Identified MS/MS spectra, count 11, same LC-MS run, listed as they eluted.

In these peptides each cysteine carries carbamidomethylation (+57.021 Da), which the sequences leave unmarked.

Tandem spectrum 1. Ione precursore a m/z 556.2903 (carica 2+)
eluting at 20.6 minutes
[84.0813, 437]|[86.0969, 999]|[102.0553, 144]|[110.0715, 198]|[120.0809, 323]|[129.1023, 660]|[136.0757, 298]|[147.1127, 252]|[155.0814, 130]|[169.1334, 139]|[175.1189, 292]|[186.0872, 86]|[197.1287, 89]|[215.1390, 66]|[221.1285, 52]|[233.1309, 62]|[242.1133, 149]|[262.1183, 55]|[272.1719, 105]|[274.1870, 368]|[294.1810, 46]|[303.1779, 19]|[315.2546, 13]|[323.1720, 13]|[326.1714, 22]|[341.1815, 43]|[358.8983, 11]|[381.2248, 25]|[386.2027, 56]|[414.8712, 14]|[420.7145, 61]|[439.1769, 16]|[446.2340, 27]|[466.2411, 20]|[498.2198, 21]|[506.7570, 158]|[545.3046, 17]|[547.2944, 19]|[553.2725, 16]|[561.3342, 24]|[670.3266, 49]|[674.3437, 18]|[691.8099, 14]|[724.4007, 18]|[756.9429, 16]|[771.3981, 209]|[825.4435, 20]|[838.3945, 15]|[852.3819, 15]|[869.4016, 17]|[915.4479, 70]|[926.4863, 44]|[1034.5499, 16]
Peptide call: VPGSPEVGDVR - firm
Molecular formula: C47H78N14O17
Precursor mass error: -0.8 ppm
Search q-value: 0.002
Precursor neutral mass: 1110.566 Da
Annotated peaks:
immonium E 102.0553
a(2) 169.1334
y(1) 175.1189
b(2) 197.1287
int. PGS 242.1133
y(2) 274.1870
b(4)-H2O 323.1720
int. PEV 326.1714
b(4) 341.1815
y(7)++ 386.2027
y(8)-H2O++ 420.7145
y(4) 446.2340
int. PEVGD 498.2198
y(10)++ 506.7570
y(5) 545.3046
y(6) 674.3437
y(7) 771.3981
b(9) 838.3945
y(9) 915.4479

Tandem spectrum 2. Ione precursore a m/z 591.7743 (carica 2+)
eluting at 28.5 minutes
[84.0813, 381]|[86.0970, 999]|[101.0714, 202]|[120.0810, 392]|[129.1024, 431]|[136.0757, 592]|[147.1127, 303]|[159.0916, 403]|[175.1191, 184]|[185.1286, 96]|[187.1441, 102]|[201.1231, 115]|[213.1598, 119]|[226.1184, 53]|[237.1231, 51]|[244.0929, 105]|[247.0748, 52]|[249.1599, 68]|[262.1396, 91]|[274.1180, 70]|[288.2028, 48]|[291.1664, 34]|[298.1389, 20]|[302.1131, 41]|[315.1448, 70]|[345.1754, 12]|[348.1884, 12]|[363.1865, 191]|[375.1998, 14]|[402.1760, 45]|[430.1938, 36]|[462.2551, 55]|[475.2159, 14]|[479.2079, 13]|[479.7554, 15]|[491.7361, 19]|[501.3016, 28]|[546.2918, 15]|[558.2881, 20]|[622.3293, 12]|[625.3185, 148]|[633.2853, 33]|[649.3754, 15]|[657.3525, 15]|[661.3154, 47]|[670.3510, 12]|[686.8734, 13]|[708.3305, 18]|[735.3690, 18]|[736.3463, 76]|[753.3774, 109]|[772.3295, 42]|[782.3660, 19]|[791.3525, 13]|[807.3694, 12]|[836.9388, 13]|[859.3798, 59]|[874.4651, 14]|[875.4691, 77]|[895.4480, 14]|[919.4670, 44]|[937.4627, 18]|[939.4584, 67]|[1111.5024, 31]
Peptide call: AGDWQYVTDK - firm
Molecular formula: C53H75N13O18
Precursor mass error: -1.1 ppm
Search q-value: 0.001
Precursor neutral mass: 1181.534 Da
Annotated peaks:
immonium K-NH3 84.0813
a(2) 101.0714
y(1)-H2O 129.1024
immonium Y 136.0757
y(1) 147.1127
immonium W 159.0916
b(3) 244.0929
y(2) 262.1396
y(3)-H2O 345.1754
y(3) 363.1865
y(4) 462.2551
y(5) 625.3185
y(6)-H2O 735.3690
y(6)-NH3 736.3463
y(6) 753.3774
y(7) 939.4584
y(9) 1111.5024

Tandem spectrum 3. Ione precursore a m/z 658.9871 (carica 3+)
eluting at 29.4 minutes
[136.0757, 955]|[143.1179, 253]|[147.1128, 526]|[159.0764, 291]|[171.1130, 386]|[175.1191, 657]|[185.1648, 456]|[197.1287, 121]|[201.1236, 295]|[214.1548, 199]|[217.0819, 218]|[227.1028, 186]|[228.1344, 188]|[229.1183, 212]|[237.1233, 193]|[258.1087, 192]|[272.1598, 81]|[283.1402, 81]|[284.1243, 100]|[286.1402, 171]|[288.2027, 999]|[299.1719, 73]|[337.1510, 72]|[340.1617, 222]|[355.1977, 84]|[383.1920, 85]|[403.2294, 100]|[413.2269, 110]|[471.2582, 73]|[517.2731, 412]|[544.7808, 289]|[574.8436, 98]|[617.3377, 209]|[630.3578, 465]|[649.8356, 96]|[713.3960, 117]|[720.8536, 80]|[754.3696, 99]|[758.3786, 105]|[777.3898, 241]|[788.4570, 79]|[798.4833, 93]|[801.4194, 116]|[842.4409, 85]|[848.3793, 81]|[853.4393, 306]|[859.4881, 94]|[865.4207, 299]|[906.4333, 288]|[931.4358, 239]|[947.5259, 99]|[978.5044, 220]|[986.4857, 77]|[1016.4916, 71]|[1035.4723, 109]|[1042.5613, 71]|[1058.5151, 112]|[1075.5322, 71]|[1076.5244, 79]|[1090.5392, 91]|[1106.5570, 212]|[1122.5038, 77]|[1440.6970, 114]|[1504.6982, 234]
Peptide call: IGDGKPEGVSEEM[Oxidation]INDLR - firm
Molecular formula: C81H135N23O32S
Precursor mass error: +1.5 ppm
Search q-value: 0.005
Precursor neutral mass: 1973.939 Da
Annotated peaks:
a(2) 143.1179
b(2) 171.1130
y(1) 175.1191
int. PEG 284.1243
b(3) 286.1402
y(2) 288.2027
int. KPE 355.1977
int. PEGV 383.1920
y(3) 403.2294
b(5) 471.2582
y(4) 517.2731
y(5) 630.3578
y(6)-CH4SO 713.3960
b(8) 754.3696
y(6) 777.3898
y(7)-CH4SO 842.4409
b(9) 853.4393
y(7) 906.4333
y(17)++ 931.4358
y(8) 1035.4723
y(9)-CH4SO 1058.5151
y(9) 1122.5038
y(13)-CH4SO 1440.6970
y(13) 1504.6982

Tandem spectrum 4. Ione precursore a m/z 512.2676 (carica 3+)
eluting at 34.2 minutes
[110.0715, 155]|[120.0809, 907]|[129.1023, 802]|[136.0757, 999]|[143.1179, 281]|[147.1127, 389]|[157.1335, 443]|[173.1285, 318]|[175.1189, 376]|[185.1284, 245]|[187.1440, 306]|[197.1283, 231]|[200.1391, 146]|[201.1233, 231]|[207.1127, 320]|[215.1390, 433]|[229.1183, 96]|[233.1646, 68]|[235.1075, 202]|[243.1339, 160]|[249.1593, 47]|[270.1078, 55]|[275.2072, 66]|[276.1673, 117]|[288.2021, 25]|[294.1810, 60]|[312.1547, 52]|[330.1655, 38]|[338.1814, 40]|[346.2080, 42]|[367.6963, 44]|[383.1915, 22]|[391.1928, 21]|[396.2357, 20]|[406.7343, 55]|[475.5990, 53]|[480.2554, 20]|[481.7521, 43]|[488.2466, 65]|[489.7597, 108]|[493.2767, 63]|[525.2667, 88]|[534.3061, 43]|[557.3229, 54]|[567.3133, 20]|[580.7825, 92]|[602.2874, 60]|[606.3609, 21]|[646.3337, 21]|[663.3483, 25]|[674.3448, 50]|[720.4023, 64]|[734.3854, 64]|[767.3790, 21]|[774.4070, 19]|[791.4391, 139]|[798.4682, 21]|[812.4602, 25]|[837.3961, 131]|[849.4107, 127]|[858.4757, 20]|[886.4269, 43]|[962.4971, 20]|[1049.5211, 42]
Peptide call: ELLESLDAECVKK with an M+1 precursor - good
Molecular formula: C65H112N16O24S
Precursor neutral mass: 1533.781 Da (M+1 peak)
Annotated peaks:
y(1)-H2O 129.1023
y(1) 147.1127
a(2) 215.1390
b(2) 243.1339
y(2) 275.2072
y(6)++ 367.6963
y(8)++ 481.7521
y(9)++ 525.2667
y(4) 534.3061
y(10)-H2O++ 580.7825
y(11)++ 646.3337
y(5) 663.3483
y(6) 734.3854
y(7) 849.4107
y(8) 962.4971
y(9) 1049.5211

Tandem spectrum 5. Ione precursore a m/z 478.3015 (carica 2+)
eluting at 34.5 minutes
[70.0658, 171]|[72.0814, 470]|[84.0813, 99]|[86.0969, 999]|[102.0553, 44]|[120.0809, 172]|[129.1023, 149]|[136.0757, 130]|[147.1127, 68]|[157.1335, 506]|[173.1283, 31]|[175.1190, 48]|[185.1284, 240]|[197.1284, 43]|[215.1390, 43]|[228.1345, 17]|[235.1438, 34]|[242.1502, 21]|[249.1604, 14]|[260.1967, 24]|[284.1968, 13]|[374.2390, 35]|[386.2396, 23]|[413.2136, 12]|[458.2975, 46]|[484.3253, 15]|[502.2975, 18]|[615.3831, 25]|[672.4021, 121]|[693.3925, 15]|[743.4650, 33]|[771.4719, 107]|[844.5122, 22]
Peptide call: AIVGLQNLK - firm
Molecular formula: C43H78N12O12
Precursor mass error: +2.3 ppm
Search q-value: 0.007
Precursor neutral mass: 954.588 Da
Annotated peaks:
immonium V 72.0814
immonium K-NH3 84.0813
immonium L/I 86.0969
y(1)-H2O 129.1023
y(1) 147.1127
a(2) 157.1335
b(2) 185.1284
int. NL 228.1345
int. LQ 242.1502
y(2) 260.1967
b(3) 284.1968
y(3) 374.2390
y(7)++ 386.2396
int. GLQN 413.2136
y(4) 502.2975
y(5) 615.3831
y(6) 672.4021
y(7) 771.4719

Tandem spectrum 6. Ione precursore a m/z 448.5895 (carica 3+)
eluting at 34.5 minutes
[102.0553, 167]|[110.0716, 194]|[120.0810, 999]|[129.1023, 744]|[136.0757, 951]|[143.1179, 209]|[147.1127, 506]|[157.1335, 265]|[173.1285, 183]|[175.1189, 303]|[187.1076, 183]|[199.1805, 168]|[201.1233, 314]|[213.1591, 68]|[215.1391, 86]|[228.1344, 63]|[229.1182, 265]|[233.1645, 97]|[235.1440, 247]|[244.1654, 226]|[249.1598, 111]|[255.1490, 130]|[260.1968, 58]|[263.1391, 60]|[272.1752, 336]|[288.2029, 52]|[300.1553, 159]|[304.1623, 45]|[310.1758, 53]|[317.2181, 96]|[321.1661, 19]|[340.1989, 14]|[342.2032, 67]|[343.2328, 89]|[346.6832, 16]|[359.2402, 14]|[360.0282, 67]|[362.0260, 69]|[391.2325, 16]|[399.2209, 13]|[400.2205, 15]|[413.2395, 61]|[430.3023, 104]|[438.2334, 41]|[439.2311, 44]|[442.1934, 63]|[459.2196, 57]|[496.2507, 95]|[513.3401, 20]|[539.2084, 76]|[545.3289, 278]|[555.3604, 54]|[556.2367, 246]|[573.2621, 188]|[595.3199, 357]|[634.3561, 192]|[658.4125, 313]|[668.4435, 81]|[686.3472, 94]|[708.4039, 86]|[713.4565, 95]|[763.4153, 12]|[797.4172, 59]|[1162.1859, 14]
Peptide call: KSENNLLDLAVK - firm
Molecular formula: C58H102N16O20
Precursor mass error: +0.8 ppm
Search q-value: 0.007
Precursor neutral mass: 1342.747 Da
Annotated peaks:
immonium E 102.0553
y(1)-H2O 129.1023
y(1) 147.1127
y(3) 317.2181
b(7)++ 400.2205
y(4) 430.3023
b(4)-NH3 442.1934
b(4) 459.2196
y(5) 545.3289
b(5)-NH3 556.2367
b(5) 573.2621
y(6) 658.4125
b(6) 686.3472

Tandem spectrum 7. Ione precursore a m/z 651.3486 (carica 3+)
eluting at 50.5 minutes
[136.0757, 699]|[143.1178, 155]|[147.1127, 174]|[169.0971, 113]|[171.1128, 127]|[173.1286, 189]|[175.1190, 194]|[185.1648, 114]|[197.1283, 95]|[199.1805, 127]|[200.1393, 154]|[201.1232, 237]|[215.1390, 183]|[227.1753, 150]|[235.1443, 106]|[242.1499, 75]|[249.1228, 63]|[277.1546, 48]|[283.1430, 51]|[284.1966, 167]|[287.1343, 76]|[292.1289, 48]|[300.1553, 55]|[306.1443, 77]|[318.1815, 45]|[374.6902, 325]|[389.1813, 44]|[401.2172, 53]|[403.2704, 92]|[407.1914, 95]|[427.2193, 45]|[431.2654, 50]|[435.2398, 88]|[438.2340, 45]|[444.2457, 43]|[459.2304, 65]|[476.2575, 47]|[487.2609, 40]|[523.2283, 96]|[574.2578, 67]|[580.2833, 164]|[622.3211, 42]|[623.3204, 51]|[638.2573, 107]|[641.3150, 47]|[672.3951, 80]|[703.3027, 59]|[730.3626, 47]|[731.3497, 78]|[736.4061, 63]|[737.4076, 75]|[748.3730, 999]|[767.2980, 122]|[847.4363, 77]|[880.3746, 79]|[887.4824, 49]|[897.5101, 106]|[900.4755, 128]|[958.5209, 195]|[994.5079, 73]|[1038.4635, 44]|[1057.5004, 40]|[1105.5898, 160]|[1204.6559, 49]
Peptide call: KTTDLLNTAFVPAGSNFR - good
Molecular formula: C87H138N24O27
Precursor mass error: +3.9 ppm
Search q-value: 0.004
Precursor neutral mass: 1951.024 Da
Annotated peaks:
y(1) 175.1190
int. NTA 287.1343
int. AFV 318.1815
y(7)++ 374.6902
b(8)-H2O++ 435.2398
b(8)++ 444.2457
int. PAGSNF 574.2578
y(5) 580.2833
b(6) 672.3951
y(7)-H2O 730.3626
y(7)-NH3 731.3497
y(7) 748.3730
y(8) 847.4363
b(8) 887.4824
b(9) 958.5209
y(9) 994.5079
b(10) 1105.5898
b(11) 1204.6559

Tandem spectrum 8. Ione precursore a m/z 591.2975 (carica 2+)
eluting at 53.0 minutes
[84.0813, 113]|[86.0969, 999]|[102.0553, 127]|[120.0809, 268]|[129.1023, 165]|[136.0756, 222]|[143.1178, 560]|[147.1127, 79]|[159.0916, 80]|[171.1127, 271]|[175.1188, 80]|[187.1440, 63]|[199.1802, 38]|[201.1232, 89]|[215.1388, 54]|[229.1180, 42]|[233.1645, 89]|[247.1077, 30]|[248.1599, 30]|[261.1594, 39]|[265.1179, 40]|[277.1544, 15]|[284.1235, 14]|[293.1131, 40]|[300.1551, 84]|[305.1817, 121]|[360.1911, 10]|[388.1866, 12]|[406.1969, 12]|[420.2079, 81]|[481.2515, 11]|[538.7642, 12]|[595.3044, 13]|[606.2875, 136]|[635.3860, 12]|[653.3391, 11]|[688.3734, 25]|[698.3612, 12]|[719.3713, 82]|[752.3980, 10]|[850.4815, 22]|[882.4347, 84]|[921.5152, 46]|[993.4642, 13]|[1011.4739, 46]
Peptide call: GLEYLWDGTK - firm
Molecular formula: C55H80N12O17
Precursor mass error: +3.4 ppm
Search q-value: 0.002
Precursor neutral mass: 1180.580 Da
Annotated peaks:
immonium K-NH3 84.0813
immonium L/I 86.0969
immonium E 102.0553
y(1)-H2O 129.1023
immonium Y 136.0756
a(2) 143.1178
y(1) 147.1127
immonium W 159.0916
b(2) 171.1127
y(2) 248.1599
int. EY-CO 265.1179
int. YL 277.1544
int. EY 293.1131
b(3) 300.1551
y(3) 305.1817
y(6)++ 360.1911
int. LEY-H2O 388.1866
int. LEY 406.1969
y(4) 420.2079
y(5) 606.2875
y(6) 719.3713
y(7) 882.4347
y(8)-H2O 993.4642
y(8) 1011.4739

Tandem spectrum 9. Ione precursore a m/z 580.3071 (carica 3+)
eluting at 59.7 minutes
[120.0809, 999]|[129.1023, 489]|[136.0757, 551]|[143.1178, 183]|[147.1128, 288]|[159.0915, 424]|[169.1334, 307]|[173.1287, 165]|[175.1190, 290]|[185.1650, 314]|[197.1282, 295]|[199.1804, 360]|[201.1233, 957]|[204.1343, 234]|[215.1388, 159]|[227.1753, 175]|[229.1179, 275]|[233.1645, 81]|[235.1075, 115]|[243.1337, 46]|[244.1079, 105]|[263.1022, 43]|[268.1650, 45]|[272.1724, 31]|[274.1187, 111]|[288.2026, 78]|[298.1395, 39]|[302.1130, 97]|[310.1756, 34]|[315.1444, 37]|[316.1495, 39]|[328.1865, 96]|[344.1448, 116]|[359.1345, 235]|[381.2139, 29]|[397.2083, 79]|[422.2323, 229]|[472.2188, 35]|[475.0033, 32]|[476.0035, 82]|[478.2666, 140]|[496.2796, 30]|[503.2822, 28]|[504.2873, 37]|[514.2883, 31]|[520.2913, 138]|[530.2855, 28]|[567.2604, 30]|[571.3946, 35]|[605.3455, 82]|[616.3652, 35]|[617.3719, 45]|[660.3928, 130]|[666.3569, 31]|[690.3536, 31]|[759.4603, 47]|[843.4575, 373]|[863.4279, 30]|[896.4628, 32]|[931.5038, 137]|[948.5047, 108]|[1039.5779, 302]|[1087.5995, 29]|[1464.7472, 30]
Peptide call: DLDWGIPVPVKDAEGK - good
Molecular formula: C79H123N19O25
Precursor mass error: +3.3 ppm
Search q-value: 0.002
Precursor neutral mass: 1737.899 Da
Annotated peaks:
y(1)-H2O 129.1023
y(1) 147.1128
immonium W 159.0915
a(2) 201.1233
y(2) 204.1343
b(2) 229.1179
int. GIP 268.1650
a(3) 316.1495
b(3) 344.1448
int. DWG 359.1345
y(8)++ 422.2323
int. LDWG 472.2188
y(10)++ 520.2913
y(12)++ 605.3455
y(8) 843.4575
y(10) 1039.5779

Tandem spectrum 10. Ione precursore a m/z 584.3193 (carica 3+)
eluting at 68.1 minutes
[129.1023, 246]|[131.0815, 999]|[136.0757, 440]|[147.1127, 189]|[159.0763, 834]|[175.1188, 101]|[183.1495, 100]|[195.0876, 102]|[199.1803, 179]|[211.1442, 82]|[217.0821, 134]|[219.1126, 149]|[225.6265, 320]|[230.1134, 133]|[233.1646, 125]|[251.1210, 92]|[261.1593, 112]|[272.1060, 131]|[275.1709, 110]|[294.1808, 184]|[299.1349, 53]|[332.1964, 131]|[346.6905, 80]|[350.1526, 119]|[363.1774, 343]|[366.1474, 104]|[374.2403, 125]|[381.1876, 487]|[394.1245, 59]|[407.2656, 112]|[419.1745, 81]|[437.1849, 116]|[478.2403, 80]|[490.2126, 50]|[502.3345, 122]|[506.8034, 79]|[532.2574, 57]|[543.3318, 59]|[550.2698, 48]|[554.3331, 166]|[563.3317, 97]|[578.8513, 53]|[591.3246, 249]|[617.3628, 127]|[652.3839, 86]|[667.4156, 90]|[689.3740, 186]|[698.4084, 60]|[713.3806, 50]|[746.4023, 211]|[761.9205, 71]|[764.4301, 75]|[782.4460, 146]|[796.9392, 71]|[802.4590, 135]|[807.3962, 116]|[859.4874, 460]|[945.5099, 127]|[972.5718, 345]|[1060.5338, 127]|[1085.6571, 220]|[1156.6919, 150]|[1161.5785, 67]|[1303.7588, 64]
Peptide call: KGM[Oxidation]DLLLAEFDKINK - good
Molecular formula: C78H131N19O24S
Precursor mass error: +1.5 ppm
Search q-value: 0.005
Precursor neutral mass: 1749.936 Da
Annotated peaks:
y(1)-H2O 129.1023
y(2)++ 131.0815
y(1) 147.1127
y(3) 374.2403
y(4) 502.3345
y(5) 617.3628
y(11)++ 652.3839
y(6) 764.4301
y(11) 1303.7588

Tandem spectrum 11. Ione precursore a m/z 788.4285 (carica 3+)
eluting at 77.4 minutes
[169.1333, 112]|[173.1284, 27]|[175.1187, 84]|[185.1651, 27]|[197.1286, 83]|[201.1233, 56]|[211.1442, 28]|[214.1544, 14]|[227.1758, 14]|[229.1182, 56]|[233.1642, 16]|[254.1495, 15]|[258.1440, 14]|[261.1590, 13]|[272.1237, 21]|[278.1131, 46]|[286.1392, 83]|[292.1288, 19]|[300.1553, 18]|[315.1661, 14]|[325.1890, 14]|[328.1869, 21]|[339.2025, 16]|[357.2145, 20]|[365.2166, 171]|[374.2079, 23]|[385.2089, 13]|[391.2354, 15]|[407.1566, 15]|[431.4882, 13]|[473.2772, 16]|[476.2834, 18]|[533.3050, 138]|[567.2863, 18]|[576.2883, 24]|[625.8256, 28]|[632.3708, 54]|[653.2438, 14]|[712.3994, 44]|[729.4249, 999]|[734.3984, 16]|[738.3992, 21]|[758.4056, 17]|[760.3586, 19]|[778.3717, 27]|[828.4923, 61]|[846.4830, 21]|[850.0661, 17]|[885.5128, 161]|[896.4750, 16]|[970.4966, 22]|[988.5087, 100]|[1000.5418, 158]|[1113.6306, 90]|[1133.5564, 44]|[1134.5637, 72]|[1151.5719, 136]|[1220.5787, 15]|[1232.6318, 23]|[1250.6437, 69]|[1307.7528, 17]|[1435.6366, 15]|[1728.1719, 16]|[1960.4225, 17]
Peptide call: GIGSFGSTAPLYVIDGVPVGTSIR - firm
Molecular formula: C107H171N27O33
Precursor mass error: +4.4 ppm
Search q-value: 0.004
Precursor neutral mass: 2362.264 Da
Annotated peaks:
int. VP-CO 169.1333
int. SI-CO 173.1284
y(1) 175.1187
int. VP 197.1286
int. SI 201.1233
int. PL 211.1442
int. ID 229.1182
int. GVP 254.1495
int. IGS 258.1440
int. DGV 272.1237
int. IDG 286.1392
int. GSF 292.1288
b(4) 315.1661
int. VID 328.1869
y(7)++ 365.2166
int. PLY 374.2079
int. VIDG 385.2089
int. PLYV 473.2772
y(4) 476.2834
y(5) 533.3050
y(6) 632.3708
y(7)-NH3 712.3994
y(7) 729.4249
b(9)-H2O 760.3586
b(9) 778.3717
y(8) 828.4923
y(9) 885.5128
b(11)-H2O 970.4966
b(11) 988.5087
y(10) 1000.5418
y(11) 1113.6306
b(12)-H2O 1133.5564
b(12) 1151.5719
b(13)-H2O 1232.6318
b(13) 1250.6437

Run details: Enzyme used for proteolysis: trypsin. The mass spectrometer used for acquisition was Q Exactive HF.